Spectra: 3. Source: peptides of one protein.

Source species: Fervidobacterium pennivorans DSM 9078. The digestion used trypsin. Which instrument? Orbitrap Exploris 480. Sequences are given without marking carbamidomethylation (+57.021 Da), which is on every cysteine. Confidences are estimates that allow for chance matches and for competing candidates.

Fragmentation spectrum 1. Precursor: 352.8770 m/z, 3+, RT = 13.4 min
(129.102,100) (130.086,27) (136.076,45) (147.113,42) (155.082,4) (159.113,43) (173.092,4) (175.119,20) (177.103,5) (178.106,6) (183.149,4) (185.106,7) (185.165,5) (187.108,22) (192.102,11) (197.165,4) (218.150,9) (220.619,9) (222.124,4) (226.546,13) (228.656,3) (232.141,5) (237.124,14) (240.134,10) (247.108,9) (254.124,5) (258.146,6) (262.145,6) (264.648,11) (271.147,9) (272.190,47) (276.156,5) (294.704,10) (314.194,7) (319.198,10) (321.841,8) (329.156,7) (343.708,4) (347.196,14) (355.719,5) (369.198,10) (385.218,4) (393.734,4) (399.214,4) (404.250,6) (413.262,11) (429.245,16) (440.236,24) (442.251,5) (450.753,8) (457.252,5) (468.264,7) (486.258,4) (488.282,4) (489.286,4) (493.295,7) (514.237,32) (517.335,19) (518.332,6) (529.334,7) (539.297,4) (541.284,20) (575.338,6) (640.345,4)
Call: AKGRDPITAK, confident, 99%
Interpreted peaks:
129.102 → y1-H2O
147.113 → y1
130.086 → y1-NH3
429.245 → y8^2+
264.648 → b5^2+
413.262 → b4
240.134 → b3-NH3
319.198 → y3
218.150 → y2
329.156 → int GRD
493.295 → y9^2+
529.334 → y5
457.252 → int KGRD

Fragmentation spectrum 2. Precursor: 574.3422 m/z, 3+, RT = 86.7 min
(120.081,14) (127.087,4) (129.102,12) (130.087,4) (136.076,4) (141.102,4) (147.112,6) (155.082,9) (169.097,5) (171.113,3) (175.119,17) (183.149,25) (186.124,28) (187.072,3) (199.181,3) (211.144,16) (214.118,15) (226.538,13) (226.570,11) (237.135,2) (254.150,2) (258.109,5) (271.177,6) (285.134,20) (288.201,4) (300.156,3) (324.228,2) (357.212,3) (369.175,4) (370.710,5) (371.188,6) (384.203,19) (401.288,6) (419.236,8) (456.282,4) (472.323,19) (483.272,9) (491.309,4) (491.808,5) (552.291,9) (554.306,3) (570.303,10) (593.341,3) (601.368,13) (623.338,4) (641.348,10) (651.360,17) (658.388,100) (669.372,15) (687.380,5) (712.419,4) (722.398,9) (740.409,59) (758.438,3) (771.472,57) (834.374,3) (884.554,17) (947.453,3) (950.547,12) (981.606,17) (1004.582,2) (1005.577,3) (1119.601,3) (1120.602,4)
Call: FHVVSVAPLLGEAIIR, confident, 99%
Interpreted peaks:
658.388 → y6
740.409 → b7
771.472 → y7
183.149 → int PL-CO
285.134 → b2
384.203 → b3
472.323 → y4
884.554 → y8
651.360 → b6-H2O
981.606 → y9
175.119 → y1
211.144 → int PL
669.372 → b6
120.081 → imm F
601.368 → y5
950.547 → b9
570.303 → b5
483.272 → b4
552.291 → b5-H2O
722.398 → b7-H2O
419.236 → b8^2+
401.288 → y3
271.177 → y2-NH3
258.109 → int GEA
370.710 → b7^2+
169.097 → int AP
288.201 → y2
712.419 → a7
141.102 → int AP-CO
491.309 → y9^2+
171.113 → int VA
187.072 → int GE
300.156 → int LGE
357.212 → int VSVA
237.135 → int HV
324.228 → int PLL

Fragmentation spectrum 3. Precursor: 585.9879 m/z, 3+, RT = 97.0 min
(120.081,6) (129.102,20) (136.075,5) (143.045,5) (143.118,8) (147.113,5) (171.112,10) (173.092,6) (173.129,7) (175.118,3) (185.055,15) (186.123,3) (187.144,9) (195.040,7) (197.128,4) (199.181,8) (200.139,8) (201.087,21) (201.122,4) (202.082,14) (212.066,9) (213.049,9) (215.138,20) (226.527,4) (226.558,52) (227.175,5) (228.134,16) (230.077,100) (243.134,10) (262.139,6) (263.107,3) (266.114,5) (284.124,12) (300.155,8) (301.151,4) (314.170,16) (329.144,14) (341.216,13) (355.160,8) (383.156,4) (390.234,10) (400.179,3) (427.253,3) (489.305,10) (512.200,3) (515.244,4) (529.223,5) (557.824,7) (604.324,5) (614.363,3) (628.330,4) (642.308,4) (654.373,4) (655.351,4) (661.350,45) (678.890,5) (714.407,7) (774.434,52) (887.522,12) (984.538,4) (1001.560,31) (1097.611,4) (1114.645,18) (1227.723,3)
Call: DNVAEILNIIGDVKDK, confident, 99%
Interpreted peaks:
230.077 → b2
774.434 → y7
661.350 → y6
1001.560 → y9
201.087 → int AE
129.102 → y1-H2O
215.138 → int EI-CO
1114.645 → y10
228.134 → int LN
314.170 → int AEI
329.144 → b3
202.082 → a2
341.216 → int ILN
887.522 → y8
489.305 → y4
171.112 → int VA
390.234 → y3
243.134 → int EI
213.049 → b2-NH3
212.066 → b2-H2O
199.181 → int IL-CO
143.118 → int VA-CO
200.139 → int LN-CO
300.155 → int VAE
714.407 → y13^2+
557.824 → y10^2+
173.092 → int AE-CO
262.139 → y2
227.175 → int IL
604.324 → y5
147.113 → y1
678.890 → y12^2+
529.223 → b5
383.156 → b4-NH3
1097.611 → y10-NH3
984.538 → y9-NH3
301.151 → a3
642.308 → b6
400.179 → b4
1227.723 → y11
512.200 → b5-NH3
427.253 → int AEIL
614.363 → y11^2+

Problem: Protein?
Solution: Ribose-phosphate pyrophosphokinase (prs, H9UBV1).

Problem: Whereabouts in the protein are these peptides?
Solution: AKGRDPITAK (105-114), DNVAEILNIIGDVKDK (203-218), FHVVSVAPLLGEAIIR (288-303).

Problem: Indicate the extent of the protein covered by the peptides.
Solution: The coverage comes to 42 of 315 residues, or 13%.